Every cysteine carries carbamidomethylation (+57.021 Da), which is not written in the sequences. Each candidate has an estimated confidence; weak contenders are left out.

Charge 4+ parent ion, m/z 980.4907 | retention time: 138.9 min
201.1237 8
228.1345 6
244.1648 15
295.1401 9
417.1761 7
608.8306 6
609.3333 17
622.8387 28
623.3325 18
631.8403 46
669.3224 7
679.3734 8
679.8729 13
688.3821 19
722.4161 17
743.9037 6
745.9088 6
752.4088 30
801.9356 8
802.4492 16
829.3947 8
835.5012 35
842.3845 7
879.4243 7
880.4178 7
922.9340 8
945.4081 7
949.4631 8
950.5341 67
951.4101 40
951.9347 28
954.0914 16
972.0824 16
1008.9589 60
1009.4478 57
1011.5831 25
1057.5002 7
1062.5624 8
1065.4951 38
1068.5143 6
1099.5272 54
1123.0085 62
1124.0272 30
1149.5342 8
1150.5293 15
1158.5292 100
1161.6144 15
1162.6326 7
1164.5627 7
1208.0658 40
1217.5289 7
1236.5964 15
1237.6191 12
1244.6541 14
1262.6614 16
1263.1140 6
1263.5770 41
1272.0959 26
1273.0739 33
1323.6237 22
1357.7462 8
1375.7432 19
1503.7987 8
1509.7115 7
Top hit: VTSAIHLIDPNTLQVADIDGSTFWSHPFNSLCHPK at M+1
Estimated confidence: 0.90
Other candidates: -
Modifications: only the fixed ones | Molecular formula: C176H265N47O53S | Intensity explained: 69% | Protein match: 60S ribosomal export protein NMD3 (NMD3, Q96D46) | Taxon: Homo sapiens | Observed mass: 3917.934 Da (M+1 peak)
Marked peaks: 201.12 b2, 228.13 QV internal, 244.16 y2, 609.33 b6, 622.84 b12-H2O++, 623.33 b12-NH3++, 631.84 b12++, 679.37 b13-H2O++, 679.87 b13-NH3++, 688.38 b13++, 722.42 b7, 743.90 b14-NH3++, 752.41 b14++, 801.94 b15++, 835.50 b8, 879.42 y14++, 922.93 y15++, 950.53 b9, 1008.96 y17++, 1065.50 y18++, 1099.53 y9, 1123.01 y19++, 1149.53 y20-H2O++, 1158.53 y20++, 1161.61 b11, 1208.07 y21++, 1236.60 y10, 1244.65 b12-H2O, 1262.66 b12, 1263.58 y22-NH3++, 1272.10 y22++, 1323.62 y11, 1357.75 b13-H2O, 1375.74 b13, 1503.80 b14, 1509.71 y12

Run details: In terms of species, the sample is from Homo sapiens. Conditions of this sample: run type: fraction series; material: cell lysate tryptic digest; method: 2D SCX-RP UHPLC-MS/MS, long gradients; fraction: SCX 500 mM salt step. Protease: trypsin. Which fragmentation method? HCD.